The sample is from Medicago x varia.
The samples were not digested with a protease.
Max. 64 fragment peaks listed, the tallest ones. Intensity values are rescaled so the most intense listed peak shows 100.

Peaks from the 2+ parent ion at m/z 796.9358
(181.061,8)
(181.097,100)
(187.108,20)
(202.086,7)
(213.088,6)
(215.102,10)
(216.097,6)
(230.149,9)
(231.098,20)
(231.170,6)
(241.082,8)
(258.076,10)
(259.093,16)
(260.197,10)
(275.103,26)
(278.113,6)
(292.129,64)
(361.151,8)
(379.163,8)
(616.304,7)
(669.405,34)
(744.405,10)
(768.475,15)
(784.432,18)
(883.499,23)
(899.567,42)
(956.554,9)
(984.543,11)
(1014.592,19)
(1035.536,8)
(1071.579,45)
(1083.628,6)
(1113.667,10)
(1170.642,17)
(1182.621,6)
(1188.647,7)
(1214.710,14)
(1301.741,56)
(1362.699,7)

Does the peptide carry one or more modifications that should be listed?
No reportable modification.

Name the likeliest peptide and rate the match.
YQSTVDGRKIVDVL
Match confidence: 99%
Other possibilities: none

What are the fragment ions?
y2 (231.170); y8 (899.567); y9 (1014.592); y10 (1113.667); y11 (1214.710); y12 (1301.741); b2 (292.129); b3 (379.163); b12 (1362.699); b2-NH3 (275.103); b3-H2O (361.151); internal VD-CO (187.108); internal VD (215.102); internal QS (216.097)

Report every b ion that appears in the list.
b2, b3 and b12.